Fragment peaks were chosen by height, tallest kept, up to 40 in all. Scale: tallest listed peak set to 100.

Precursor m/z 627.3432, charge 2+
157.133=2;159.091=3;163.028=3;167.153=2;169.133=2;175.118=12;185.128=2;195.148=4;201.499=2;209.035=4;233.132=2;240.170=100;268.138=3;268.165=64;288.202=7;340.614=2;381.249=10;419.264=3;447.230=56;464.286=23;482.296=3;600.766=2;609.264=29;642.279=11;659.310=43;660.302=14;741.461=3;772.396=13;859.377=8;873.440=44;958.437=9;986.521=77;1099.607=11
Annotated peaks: 175.118 = y1 | 240.170 = a2 | 268.165 = b2 | 381.249 = b3 | 447.230 = y4 | 464.286 = b4-H2O | 482.296 = b4 | 642.279 = y6-NH3 | 659.310 = y6 | 772.396 = y7 | 873.440 = y8 | 986.521 = y9 | 1099.607 = y10
Proposed peptide: [+57.0215]-PIITLPDGSQR
Est. probability: 85%
Mods: carbamidomethylation on the N-terminus; Molecular formula: C54H92N16O18; Monoisotopic mass: 1252.6776 Da; Mass error: -4.5 ppm; Backbone bonds with an ion: 7 of 10; From protein: Threonine--tRNA ligase (thrS, Q9I099); Protein positions: 2-12; Taxon: Pseudomonas aeruginosa

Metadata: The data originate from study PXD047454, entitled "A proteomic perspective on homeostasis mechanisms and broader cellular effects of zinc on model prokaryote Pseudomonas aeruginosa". The sample is from Pseudomonas aeruginosa PAO1. Recorded for this sample: material: cells; medium: M9 minimal medium; time: 16 h (mid-log phase). Protein cleavage by trypsin. Mass spectrometer used: Q Exactive.